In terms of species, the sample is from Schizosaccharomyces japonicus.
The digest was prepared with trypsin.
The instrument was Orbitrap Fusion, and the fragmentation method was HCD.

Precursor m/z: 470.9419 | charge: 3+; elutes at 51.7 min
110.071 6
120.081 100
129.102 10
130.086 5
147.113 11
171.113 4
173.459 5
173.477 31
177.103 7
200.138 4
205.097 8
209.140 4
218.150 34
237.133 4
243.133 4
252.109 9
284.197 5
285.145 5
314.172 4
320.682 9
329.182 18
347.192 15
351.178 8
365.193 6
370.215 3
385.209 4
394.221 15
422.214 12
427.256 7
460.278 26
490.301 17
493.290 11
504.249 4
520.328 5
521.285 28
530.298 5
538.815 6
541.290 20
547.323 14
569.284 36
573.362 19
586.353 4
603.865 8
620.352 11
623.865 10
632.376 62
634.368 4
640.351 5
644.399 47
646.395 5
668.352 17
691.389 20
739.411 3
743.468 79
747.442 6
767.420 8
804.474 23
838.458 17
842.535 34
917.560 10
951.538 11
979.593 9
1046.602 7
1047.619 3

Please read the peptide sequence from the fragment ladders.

The 3+ precursor ion, m/z 470.9419, has neutral mass 1409.804 Da.

y ions read from the C-terminal end; the starting point is water plus a proton (19.018):
y1 147.113: +128.095 = K
y2 218.150: +71.037 = A
y3 347.192: +129.042 = E
y4 460.278: +113.086 = L/I
y5 573.362: +113.084 = L/I
y6 644.399: +71.037 = A
y7 743.468: +99.069 = V
y8 842.535: +99.067 = V
y9 979.593: +137.058 = H
The gap from the last y ion to the whole peptide (MH+) is 431.22, which corresponds to a gap, left open

In the b series, reading runs from the N-terminus and begins at a proton (1.007):
b2 205.097: +204.090 = a mass that would fit F + G
b? 569.284: +364.187 = a gap, left open
b? 668.352: +99.068 = V
b? 767.420: +99.068 = V
b? 838.458: +71.038 = A
b? 951.538: +113.080 = L/I

b 205.097 plus y 979.593 differs from the neutral mass plus two protons by 227.13 = a mass that would fit A + R, or L/I + N, or Q + V

Sequence with mass gaps: [204.090][227.13]HVVALLEAK. Mass does not tell L from I, so L stands for either.

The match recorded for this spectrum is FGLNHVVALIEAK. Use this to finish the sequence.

204.090: FG, 204.090 by calculation
227.13: LN, 227.127 by calculation
Its calculated mass is 1409.803 Da, and the precursor gives 1409.804.

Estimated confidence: almost certain, 99%
Peak assignments: immonium H at 110.07, immonium F at 120.08, y1-H2O at 129.10, y1-NH3 at 130.09, y1 at 147.11, int. GL at 171.11, a2 at 177.10, y2-H2O at 200.14, b2 at 205.10, int. HV-CO at 209.14, y2 at 218.15, int. HV at 237.13, int. IE at 243.13, int. NH at 252.11, int. VAL at 284.20, b5 2+ at 285.15, int. IEA at 314.17, y3-H2O at 329.18, y3 at 347.19, int. NHV at 351.18, int. LNH at 365.19, int. GLNH at 422.21, int. ALIE at 427.26, y4 at 460.28, y9 2+ at 490.30, a5 at 541.29, y10 2+ at 547.32, b5 at 569.28, y5 at 573.36, y11 2+ at 603.87, y12-NH3 2+ at 623.87, y12 2+ at 632.38, y6 at 644.40, b6 at 668.35, y7 at 743.47, b7 at 767.42, b8 at 838.46, y8 at 842.54, b9 at 951.54, y9 at 979.59